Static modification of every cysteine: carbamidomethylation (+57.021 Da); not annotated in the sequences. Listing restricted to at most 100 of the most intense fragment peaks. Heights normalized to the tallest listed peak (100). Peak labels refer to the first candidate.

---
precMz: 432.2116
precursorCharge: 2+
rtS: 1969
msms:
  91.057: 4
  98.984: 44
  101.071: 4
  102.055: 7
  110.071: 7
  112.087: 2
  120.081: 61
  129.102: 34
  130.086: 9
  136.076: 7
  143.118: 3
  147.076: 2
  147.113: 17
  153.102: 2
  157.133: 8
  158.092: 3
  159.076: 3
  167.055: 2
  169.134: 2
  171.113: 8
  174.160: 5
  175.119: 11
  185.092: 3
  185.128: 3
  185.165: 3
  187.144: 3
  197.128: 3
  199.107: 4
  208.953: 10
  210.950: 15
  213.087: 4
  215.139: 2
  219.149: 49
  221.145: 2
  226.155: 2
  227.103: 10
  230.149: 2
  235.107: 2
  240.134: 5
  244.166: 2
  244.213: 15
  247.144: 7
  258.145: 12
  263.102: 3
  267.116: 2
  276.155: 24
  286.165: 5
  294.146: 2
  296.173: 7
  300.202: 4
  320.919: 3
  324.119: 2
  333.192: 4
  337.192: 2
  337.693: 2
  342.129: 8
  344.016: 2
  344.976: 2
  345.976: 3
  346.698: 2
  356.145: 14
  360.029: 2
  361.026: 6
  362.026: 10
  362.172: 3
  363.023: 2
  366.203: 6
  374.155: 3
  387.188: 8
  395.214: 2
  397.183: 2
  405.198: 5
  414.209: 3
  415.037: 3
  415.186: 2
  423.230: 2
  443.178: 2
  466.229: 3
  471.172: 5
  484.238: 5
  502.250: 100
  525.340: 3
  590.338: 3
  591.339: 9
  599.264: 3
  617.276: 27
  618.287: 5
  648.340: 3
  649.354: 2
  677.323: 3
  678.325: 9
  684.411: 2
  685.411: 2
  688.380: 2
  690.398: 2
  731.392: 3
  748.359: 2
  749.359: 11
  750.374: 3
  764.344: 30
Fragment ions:
E immonium	102.055
F immonium	120.081
y1-18	129.102
y1-17	130.086
y1	147.113
internal-DP-28	185.092
internal-PE-28	199.107
internal-DP	213.087
a2	219.149
internal-PE	227.103
internal-FD-28	235.107
b2	247.144
y2-18	258.145
internal-FD	263.102
y2	276.155
internal-DPE-18	324.119
internal-DPE	342.129
internal-PEE	356.145
b3	362.172
y3-18	387.188
y3	405.198
internal-DPEE	471.172
y4-18	484.238
y4	502.250
y5-18	599.264
y5	617.276
y6	764.344
Leading candidate: VFDPEEK
Confidence: 99%
Next best: none
Chemical formula: C39H58N8O14 | Precursor error: +1.6 ppm | Share of listed intensity explained: 58% | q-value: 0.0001 | Organism: Entamoeba histolytica | Order not shown by the fragments: none

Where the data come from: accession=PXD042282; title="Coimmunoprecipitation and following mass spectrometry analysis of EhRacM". The sample originates from Entamoeba histolytica HM-1:IMSS. The sample: strain: HM-1:IMSS; material: trophozoites; genotype: HA-EhRacM overexpression; treatment: DSP crosslinking; medium: BIS medium; extract: anti-HA co-immunoprecipitation eluate. Enzymatic digestion was performed using trypsin. Measured on Orbitrap Fusion Lumos.